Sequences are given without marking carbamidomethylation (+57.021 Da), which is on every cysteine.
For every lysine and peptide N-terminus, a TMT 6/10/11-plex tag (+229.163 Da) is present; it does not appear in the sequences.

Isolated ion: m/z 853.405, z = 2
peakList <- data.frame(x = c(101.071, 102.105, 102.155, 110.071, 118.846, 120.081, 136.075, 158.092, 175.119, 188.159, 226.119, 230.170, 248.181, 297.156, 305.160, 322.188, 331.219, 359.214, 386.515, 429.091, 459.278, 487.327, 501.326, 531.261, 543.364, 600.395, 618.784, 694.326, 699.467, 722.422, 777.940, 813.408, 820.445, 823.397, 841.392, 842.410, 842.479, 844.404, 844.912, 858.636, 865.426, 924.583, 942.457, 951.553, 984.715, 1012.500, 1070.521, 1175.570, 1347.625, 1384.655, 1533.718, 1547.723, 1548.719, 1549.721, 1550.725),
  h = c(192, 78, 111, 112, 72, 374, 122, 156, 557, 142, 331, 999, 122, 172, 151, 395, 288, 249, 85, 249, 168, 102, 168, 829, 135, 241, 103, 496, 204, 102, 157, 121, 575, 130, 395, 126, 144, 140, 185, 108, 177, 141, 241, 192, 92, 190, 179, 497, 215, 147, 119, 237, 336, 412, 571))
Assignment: EGDYFTQQGEFR (confidence 99%)
Formula: C73[13C]4H109N18[15N]O25 | Intensity explained: 51% | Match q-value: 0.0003 | Taxon: Rattus norvegicus | Order taken from the database: G2-D3, Q7-E10
Labelled peaks:
| m/z | ion |
|---|---|
| 175.119 | y1 |
| 322.188 | y2 |
| 865.426 | y7 |
| 1012.500 | y8 |
| 1175.570 | y9 |
| 359.214 | b1 |
| 531.261 | b3 |
| 694.326 | b4 |
| 841.392 | b5 |
| 942.457 | b6 |
| 158.092 | y1-NH3 |
| 305.160 | y2-NH3 |
| 823.397 | b5-H2O |
| 331.219 | a1 |
| 844.404 | p-H2O++ |
| 101.071 | imm Q |
| 120.081 | imm F |
| 136.075 | imm Y |
| 230.170 | intact tag |
| 844.912 | p-H2O++ isotope |

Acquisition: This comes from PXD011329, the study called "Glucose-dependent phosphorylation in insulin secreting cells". In terms of species, the sample is from Rattus norvegicus. Sample conditions: strain: INS-1E; material: cell lysate; medium: Krebs-Ringer bicarbonate HEPES buffer; multiplexed conditions: high glucose 16.7 mM and low glucose 2.5 mM at 5, 30 and 60 min. Protein digestion was performed with trypsin. The experiment used LTQ Orbitrap Elite as its mass spectrometer.